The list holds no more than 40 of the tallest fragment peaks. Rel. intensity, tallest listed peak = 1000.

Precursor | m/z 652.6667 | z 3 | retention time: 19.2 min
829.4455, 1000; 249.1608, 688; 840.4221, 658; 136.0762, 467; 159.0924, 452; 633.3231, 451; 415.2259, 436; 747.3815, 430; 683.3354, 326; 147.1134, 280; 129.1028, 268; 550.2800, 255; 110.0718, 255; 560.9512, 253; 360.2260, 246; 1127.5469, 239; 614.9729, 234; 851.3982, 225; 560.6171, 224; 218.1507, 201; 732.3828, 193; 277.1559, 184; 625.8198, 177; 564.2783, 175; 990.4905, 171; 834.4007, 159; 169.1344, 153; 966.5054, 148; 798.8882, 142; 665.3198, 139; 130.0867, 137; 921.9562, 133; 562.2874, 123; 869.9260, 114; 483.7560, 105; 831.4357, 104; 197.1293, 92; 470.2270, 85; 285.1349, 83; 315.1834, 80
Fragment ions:
147.11	y1 +K
218.15	y2 +A
360.23	y4 +AA
562.29	y6 +SD
633.32	y7 +A
829.45	y9 +PV
415.23	y9 2+
966.51	y10 +H
483.76	y10 2+
625.82	y12 2+ +HF
683.34	y13 2+ +D
747.38	y14 2+ +K
840.42	y15 2+ +W
560.62	y15 3+
921.96	y16 2+ +Y
614.97	y16 3+
277.16	b2 +LY
990.49	b7
1127.55	b8 +H
564.28	b8 2+
798.89	b13 2+
834.40	b14 2+ +A
869.93	b15 2+ +A
129.10	y1-H2O
130.09	y1-NH3
249.16	a2
169.13	int(PV-CO)
197.13	int(PV)
285.13	int(HF)
315.18	int(WK)
470.23	int(PVASD)
110.07	immonium H
136.08	immonium Y
159.09	immonium W
560.95	y15 3+ M+1
Top hit: LYWKDHFHPVASDAAAK [99%]
Molecular formula: C92H130N24O24
Theoretical neutral mass: 1954.9690 Da
Error: +4.7 ppm
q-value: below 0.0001
Taxon: Nitratidesulfovibrio vulgaris
Neutral mass: 1954.978 Da
Order not shown by the fragments: H6-F7, P9-V10, S12-D13

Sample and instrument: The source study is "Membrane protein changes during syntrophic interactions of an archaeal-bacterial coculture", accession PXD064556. Species in the dataset: Nitratidesulfovibrio vulgaris str. Hildenborough and Methanococcus maripaludis S2. The sample: material: whole cells; medium: CCMA medium, anaerobic, 37 °C; time: stationary phase. Enzyme: trypsin. The instrument in this experiment was Orbitrap Exploris 480; ions were fragmented by HCD.